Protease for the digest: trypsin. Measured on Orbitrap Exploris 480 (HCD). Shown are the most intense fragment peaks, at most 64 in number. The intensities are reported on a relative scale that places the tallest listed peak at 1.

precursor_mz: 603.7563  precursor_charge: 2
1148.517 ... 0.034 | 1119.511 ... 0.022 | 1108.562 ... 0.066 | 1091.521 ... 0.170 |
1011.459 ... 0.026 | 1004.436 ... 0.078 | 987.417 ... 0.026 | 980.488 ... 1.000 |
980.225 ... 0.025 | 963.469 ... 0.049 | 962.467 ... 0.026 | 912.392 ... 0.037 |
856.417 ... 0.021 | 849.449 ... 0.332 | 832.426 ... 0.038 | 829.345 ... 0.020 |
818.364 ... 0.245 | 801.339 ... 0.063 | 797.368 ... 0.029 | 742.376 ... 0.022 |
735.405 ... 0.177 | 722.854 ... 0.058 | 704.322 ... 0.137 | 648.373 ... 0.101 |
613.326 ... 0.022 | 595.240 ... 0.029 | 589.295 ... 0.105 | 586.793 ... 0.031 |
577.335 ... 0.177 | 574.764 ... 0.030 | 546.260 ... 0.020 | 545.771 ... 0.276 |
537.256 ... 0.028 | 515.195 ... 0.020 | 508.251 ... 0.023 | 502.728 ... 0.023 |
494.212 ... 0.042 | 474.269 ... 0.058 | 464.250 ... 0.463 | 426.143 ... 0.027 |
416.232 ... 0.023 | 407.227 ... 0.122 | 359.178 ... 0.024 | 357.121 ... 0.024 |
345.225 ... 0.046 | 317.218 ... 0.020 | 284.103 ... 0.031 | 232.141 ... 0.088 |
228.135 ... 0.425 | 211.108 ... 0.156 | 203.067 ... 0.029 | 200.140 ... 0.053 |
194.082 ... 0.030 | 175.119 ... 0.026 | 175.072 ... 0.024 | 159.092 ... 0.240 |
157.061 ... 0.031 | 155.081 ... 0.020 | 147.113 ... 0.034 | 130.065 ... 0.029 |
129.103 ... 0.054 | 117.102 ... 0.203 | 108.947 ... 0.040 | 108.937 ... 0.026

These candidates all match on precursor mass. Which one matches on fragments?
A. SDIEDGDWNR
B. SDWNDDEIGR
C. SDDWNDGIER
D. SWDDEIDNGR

It is B, SDWNDDEIGR. Ion matches (b and y): 4 for A, 10 for B, 6 for C and 3 for D.

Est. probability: 99%
Assigned peaks:
- y7, 818.36
- immonium W, 159.09
- y6, 704.32
- y5, 589.30
- y2, 232.14
- y8, 1004.44
- y7-NH3, 801.34
- y4, 474.27
- y3, 345.23
- y8-NH3²⁺, 494.21
- b2, 203.07
- p-NH3²⁺, 595.24
- y8-NH3, 987.42
- y1, 175.12
- a2, 175.07
- y8²⁺, 502.73